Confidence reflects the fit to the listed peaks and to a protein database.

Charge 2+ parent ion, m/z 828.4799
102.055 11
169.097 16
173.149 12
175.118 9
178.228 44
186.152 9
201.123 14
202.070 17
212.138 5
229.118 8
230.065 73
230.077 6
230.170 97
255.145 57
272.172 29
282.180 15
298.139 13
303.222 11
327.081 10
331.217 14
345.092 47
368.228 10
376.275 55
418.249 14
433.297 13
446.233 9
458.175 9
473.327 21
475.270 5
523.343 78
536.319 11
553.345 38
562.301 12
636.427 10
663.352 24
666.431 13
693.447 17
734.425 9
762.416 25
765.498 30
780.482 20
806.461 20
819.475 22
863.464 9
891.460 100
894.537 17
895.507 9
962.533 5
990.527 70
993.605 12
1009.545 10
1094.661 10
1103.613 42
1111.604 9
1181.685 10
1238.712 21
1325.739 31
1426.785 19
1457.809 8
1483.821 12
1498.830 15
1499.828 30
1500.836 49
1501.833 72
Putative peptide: [+229.1629]-TSGSTVEVIPALPR
Assignment confidence: 0.99
PTMs: a TMT 6/10/11-plex tag on the N-terminus
Mass error: -0.3 ppm
Intensity explained: 53%
Explained peaks: 102.055 imm. E, 169.097 internal PA, 175.118 y1, 201.123 internal TV, 229.118 internal VE, 230.170 whole tag, 255.145 y2-NH3, 272.172 y2, 282.180 internal IPA, 303.222 a1, 331.217 b1, 368.228 y3-NH3, 418.249 b2, 475.270 b3, 536.319 y5-NH3, 553.345 y5, 562.301 b4, 663.352 b5, 666.431 y6, 734.425 a6, 762.416 b6, 765.498 y7, 819.475 parent-H2O++, 863.464 a7, 891.460 b7, 894.537 y8, 962.533 a8, 990.527 b8, 993.605 y9, 1094.661 y10, 1103.613 b9, 1181.685 y11, 1238.712 y12, 1325.739 y13

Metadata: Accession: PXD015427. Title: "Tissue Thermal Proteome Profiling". The sample analysed here came from Rattus norvegicus. Protease for the digest: trypsin. Note that the data were acquired on Q Exactive with HCD fragmentation.